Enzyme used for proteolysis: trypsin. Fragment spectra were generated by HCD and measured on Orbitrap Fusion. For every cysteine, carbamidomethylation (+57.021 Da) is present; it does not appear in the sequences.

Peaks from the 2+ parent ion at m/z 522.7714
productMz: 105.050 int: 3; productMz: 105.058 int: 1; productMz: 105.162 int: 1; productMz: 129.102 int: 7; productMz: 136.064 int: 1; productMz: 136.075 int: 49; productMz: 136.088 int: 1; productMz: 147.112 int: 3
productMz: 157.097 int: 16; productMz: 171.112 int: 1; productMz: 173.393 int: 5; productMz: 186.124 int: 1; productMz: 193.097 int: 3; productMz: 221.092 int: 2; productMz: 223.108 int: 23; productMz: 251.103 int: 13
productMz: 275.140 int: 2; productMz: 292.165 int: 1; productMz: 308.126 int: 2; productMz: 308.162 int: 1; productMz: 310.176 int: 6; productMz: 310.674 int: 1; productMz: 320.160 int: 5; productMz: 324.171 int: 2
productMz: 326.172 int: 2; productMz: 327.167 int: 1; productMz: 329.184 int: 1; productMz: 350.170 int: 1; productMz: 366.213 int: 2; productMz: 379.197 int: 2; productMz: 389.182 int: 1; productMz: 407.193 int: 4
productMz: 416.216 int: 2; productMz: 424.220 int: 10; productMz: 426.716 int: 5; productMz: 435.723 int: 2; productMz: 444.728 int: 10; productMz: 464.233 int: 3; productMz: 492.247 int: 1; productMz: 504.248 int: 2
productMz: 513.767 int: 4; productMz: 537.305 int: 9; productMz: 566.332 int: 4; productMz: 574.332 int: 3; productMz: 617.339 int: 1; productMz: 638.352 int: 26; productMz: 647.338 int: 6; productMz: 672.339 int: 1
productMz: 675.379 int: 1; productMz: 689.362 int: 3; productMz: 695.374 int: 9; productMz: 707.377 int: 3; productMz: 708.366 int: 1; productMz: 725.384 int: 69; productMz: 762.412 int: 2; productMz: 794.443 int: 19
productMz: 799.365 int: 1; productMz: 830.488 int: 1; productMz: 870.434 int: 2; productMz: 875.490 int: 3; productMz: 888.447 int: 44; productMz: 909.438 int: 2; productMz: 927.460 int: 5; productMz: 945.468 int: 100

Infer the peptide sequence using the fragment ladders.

The precursor at m/z 522.7714, charge 2+, has a neutral mass of 1043.528 Da.

y ions read from the C-terminal end; the starting point is water plus a proton (19.018):
y1 147.112: +128.094 = K
y2 310.176: +163.064 = Y
y3 424.220: +114.044 = N
y4 537.305: +113.085 = L/I
y5 638.352: +101.047 = T
y6 725.384: +87.032 = S
y7 888.447: +163.063 = Y
y8 945.468: +57.021 = G
Last y -> MH+ (whole peptide): 99.07 = V

b ions read from the N-terminal end; the starting point is a proton (1.007):
b ion 157.097: +156.090 = tentatively R, or G + V, order unknown
b ion 320.160: +163.063 = Y
b ion 407.193: +87.033 = S

The match is VGYSTLNYK (calculated mass 1043.529 Da). The mass differences alone cannot distinguish L from I.

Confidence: very strong, 99%
Interpreted peaks: 129.102 is a2, 136.075 is immonium Y, 147.112 is y1, 157.097 is b2, 193.097 is internal GY-CO, 221.092 is internal GY, 223.108 is internal YS-CO, 251.103 is internal YS, 292.165 is a3, 308.126 is internal GYS, 310.176 is y2, 310.674 is y5-H2O 2+, 320.160 is b3, 329.184 is internal TLN, 379.197 is a4, 389.182 is b4-H2O, 407.193 is b4, 416.216 is internal STLN, 424.220 is y3, 435.723 is y7-H2O 2+, 444.728 is y7 2+, 464.233 is y8-H2O 2+, 492.247 is internal TLNY, 513.767 is precursor-H2O 2+, 537.305 is y4, 638.352 is y5, 707.377 is y6-H2O, 725.384 is y6, 870.434 is y7-H2O, 888.447 is y7, 927.460 is y8-H2O, 945.468 is y8